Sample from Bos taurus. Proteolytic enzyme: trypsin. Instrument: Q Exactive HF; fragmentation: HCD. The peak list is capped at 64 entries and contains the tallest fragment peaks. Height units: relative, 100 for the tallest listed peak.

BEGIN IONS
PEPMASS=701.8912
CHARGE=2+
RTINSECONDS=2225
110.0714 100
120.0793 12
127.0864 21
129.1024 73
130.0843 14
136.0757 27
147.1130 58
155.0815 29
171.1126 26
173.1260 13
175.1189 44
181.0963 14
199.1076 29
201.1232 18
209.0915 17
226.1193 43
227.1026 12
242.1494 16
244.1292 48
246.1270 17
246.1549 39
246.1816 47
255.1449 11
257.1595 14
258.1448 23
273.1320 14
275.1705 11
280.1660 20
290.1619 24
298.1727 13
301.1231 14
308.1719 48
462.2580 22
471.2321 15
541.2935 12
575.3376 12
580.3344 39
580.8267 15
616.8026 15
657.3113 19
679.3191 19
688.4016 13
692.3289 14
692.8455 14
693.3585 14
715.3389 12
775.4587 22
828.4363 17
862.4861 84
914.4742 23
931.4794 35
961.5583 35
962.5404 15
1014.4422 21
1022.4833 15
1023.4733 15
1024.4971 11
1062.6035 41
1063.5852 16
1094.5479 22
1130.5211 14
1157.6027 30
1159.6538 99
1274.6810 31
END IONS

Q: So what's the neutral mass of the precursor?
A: Mass (neutral) 1401.768 Da, computed as (m/z − 1.00728) × 2.

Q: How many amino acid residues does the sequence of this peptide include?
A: The peptide has 13 residues.

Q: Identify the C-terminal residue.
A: K (lysine).

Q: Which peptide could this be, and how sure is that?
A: KDPTVSSLLTDVK
Estimated confidence: very high
Close rivals: n/a

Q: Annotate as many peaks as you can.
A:
| m/z | ion |
|---|---|
| 129.10 | y1-H2O |
| 130.08 | y1-NH3 |
| 147.11 | y1 |
| 226.12 | b2-H2O |
| 227.10 | b2-NH3 |
| 244.13 | b2 |
| 246.18 | y2 |
| 462.26 | y4 |
| 541.29 | b5 |
| 575.34 | y5 |
| 580.33 | y11²⁺ |
| 775.46 | y7 |
| 828.44 | b8 |
| 862.49 | y8 |
| 961.56 | y9 |
| 1062.60 | y10 |
| 1157.60 | b11 |
| 1159.65 | y11 |
| 1274.68 | y12 |

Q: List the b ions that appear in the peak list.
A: b2, b5, b8 and b11.